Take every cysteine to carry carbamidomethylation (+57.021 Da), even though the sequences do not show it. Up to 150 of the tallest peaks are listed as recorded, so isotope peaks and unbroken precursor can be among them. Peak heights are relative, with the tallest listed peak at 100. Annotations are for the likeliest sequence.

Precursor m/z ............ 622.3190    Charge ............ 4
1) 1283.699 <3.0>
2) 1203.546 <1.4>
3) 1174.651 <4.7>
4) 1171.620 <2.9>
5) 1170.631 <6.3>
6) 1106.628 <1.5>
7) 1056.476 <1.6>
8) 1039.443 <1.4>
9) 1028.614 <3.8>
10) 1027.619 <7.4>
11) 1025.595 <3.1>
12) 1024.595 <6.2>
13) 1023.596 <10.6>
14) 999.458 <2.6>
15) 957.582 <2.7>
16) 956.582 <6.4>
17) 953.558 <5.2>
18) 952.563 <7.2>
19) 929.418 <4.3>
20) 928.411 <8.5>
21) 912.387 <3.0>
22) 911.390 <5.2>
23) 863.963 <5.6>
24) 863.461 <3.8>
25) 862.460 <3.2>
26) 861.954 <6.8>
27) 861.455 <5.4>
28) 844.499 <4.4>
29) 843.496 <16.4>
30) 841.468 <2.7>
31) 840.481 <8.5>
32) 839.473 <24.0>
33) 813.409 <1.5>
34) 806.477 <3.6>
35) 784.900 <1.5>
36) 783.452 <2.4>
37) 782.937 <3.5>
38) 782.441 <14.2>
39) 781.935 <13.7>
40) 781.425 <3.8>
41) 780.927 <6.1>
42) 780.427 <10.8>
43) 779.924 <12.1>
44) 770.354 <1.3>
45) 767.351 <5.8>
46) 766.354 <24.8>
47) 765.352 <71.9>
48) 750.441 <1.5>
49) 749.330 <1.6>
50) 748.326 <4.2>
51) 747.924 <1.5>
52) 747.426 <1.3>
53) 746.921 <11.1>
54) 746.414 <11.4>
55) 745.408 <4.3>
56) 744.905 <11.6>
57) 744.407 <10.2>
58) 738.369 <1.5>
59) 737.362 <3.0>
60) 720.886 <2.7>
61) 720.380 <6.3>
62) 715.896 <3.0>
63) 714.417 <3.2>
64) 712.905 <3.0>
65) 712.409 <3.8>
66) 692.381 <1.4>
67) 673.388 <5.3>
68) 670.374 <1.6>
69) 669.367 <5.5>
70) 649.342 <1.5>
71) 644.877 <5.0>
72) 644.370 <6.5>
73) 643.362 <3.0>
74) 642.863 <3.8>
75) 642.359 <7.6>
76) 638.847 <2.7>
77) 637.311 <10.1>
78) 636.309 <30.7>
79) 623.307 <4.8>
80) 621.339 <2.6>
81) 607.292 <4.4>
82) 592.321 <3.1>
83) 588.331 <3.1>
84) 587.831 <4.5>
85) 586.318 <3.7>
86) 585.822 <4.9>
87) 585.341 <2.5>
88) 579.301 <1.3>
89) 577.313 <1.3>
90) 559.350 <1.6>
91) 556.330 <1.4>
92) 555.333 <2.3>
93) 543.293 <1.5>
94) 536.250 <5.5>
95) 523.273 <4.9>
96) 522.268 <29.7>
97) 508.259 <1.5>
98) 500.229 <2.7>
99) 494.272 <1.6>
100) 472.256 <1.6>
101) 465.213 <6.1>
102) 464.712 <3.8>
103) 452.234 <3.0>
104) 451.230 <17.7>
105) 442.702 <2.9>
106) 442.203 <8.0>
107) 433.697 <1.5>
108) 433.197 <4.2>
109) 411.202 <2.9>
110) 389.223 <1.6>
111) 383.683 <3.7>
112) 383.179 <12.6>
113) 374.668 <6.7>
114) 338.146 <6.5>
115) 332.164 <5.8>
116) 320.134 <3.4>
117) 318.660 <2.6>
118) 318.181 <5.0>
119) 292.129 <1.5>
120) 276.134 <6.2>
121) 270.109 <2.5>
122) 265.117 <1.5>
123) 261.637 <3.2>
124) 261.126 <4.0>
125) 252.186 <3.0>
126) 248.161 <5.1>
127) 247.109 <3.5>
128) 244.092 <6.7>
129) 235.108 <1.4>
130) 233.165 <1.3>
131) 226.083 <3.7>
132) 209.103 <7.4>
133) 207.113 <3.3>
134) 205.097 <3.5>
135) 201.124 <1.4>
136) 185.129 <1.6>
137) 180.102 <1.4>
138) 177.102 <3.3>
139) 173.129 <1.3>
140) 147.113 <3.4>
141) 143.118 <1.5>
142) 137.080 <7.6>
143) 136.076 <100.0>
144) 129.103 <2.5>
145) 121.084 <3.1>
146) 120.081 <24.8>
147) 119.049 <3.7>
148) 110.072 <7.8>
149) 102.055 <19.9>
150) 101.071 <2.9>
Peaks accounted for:
ion	m/z
y1 +K	147.113
y2 +T	248.161
y6	669.367
y8 +GL	839.473
y9 +L	952.563
y10 +A	1023.596
y11 +M[Oxidation]	1170.631
y11(2+)	585.822
y12(2+) +L	642.359
y13(2+) +F	715.896
y14(2+) +G	744.407
y15(2+) +A	779.924
y16(2+) +Y	861.455
b2 +HA	209.103
b3 +E	338.146
b4 +L	451.230
b5 +A	522.268
b5(2+)	261.637
b6 +N	636.309
b6(2+)	318.660
b7 +E	765.352
b7(2+)	383.179
b8 +Y	928.411
b8(2+)	464.712
b9 +A	999.458
b9(2+)	500.229
b10 +G	1056.476
b11 +F	1203.546
y1-18	129.103
y11-64	1106.628
y14-64(2+)	712.409
y15-64(2+)	747.924
b3-18	320.134
b7-17	748.326
b7-17(2+)	374.668
b8-17	911.390
b10-17	1039.443
a5	494.272
a7	737.362
internal GF-28	177.102
internal LA	185.129
internal GF	205.097
internal YA-28	207.113
internal NE-18	226.083
internal YA	235.108
internal NE	244.092
internal LM[Oxidation]	261.126
internal AGF	276.134
internal YAG	292.129
internal GFL	318.181
internal LM[Oxidation]A	332.164
imm(E)	102.055
imm(H)	110.072
imm(F)	120.081
imm(Y)	136.076
imm(F)+i	121.084
imm(Y)+i	137.080
b7(2+)+i	383.683
b4+i	452.234
b5+i	523.273
y11(2+)+i	586.318
b6+i	637.311
y12(2+)+i	642.863
y12(2+)+2i	643.362
y6+i	670.374
y14-64(2+)+i	712.905
a7+i	738.369
y14(2+)+i	744.905
y14(2+)+2i	745.408
b7-17+i	749.330
b7+i	766.354
b7+2i	767.351
y15(2+)+i	780.427
y15(2+)+2i	780.927
y15(2+)+3i	781.425
y8+i	840.481
y16(2+)+i	861.954
y16(2+)+2i	862.460
b8-17+i	912.387
b8+i	929.418
y9+i	953.558
y10+i	1024.595
y10+2i	1025.595
Best candidate: HAELANEYAGFLM[Oxidation]ALGLNGHLTK 99%
Mods: oxidation on M13
Elemental formula: C111H172N30O33S
Monoisotopic mass: 2485.2424 Da
Share of listed intensity explained: 73%
Backbone bonds with an ion: 17 of 22
Taxon: Homo sapiens
Stretches of unproven order: H1-A2, G16-L17, N18-L21

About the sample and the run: The origin of the sample is Homo sapiens. The sample: strain: Jurkat; extract: K-GG peptide immunoprecipitation; method: SILAC triple labelling (light/medium/heavy), basic reversed-phase fractionation; fraction: basic reversed-phase fraction 1. Enzyme used for proteolysis: trypsin. Spectra were acquired by HCD fragmentation.